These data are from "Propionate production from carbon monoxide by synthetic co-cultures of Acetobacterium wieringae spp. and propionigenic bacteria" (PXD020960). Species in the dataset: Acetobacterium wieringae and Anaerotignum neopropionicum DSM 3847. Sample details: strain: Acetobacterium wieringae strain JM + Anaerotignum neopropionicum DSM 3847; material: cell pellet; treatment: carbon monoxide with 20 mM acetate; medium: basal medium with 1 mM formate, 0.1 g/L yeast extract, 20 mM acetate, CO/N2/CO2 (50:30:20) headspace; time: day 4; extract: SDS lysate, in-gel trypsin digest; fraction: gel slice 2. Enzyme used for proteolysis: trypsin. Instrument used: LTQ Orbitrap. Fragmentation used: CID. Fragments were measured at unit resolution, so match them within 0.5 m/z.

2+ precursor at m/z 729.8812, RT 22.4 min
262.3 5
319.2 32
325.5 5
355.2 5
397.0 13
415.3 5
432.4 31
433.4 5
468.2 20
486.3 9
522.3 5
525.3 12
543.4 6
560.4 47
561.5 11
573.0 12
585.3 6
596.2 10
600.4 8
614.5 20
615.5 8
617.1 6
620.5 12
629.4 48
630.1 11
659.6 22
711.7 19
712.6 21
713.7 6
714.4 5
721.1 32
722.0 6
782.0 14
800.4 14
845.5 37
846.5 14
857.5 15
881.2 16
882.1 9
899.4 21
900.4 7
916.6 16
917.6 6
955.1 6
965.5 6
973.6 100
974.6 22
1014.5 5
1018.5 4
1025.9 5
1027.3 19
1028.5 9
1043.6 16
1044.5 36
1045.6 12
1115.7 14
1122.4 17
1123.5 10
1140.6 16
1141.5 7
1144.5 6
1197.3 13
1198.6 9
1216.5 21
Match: ETLAAGADAVQIGSR
Probability correct: 99%
PTMs: none | Formula: C60H103N19O23 | Explained intensity: 58% | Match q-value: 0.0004 | Observed mass: 1457.748 Da | Stretches of unproven order: E1-L3, D8-A9, S14-R15
Interpreted peaks: 262.3 is y2; 319.2 is y3; 432.4 is y4; 433.4 is y4 13C; 468.2 is b5-H2O; 486.3 is b5; 525.3 is b6-H2O; 560.4 is y5; 561.5 is y5 13C; 614.5 is b7; 615.5 is b7 13C; 659.6 is y6; 712.6 is y7-H2O; 713.7 is y7-H2O 13C; 721.1 is prec-H2O^2; 800.4 is b9; 845.5 is y8; 846.5 is y8 13C; 916.6 is y9; 917.6 is y9 13C; 973.6 is y10; 974.6 is y10 13C; 1044.5 is y11; 1045.6 is y11 13C; 1115.7 is y12; 1140.6 is b12; 1141.5 is b12 13C